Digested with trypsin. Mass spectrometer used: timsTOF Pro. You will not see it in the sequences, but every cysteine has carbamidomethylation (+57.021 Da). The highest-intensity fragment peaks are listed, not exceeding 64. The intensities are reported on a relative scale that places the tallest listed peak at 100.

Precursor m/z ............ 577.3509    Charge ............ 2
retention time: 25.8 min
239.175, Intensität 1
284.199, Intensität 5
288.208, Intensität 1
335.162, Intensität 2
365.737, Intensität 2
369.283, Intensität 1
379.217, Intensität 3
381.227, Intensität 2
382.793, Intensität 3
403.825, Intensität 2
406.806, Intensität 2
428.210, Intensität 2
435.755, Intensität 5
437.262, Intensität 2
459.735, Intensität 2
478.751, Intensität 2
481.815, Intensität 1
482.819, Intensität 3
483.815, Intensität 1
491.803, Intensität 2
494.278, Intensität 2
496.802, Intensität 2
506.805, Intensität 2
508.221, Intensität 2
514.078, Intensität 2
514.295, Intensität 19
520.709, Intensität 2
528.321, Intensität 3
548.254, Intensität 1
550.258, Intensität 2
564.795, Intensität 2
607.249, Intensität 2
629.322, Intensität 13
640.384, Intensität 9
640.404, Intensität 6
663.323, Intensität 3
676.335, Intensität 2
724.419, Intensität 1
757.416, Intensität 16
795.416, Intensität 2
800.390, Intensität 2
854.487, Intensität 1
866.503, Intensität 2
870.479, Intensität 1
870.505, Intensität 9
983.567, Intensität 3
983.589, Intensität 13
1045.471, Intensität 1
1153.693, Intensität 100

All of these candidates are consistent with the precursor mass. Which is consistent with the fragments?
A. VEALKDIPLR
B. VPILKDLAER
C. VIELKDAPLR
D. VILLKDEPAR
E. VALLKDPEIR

Result: E, VALLKDPEIR. Matched fragment ions of the b and y series: 2 for A, 0 for B, 2 for C, 0 for D and 11 for E.

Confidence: 0.99
Labelled peaks: 284.199 [b3], 288.208 [y2], 379.217 [y6++], 435.755 [y7++], 514.295 [y4], 629.322 [y5], 640.404 [b6], 757.416 [y6], 866.503 [b8], 870.505 [y7], 983.589 [y8], 1153.693 [parent]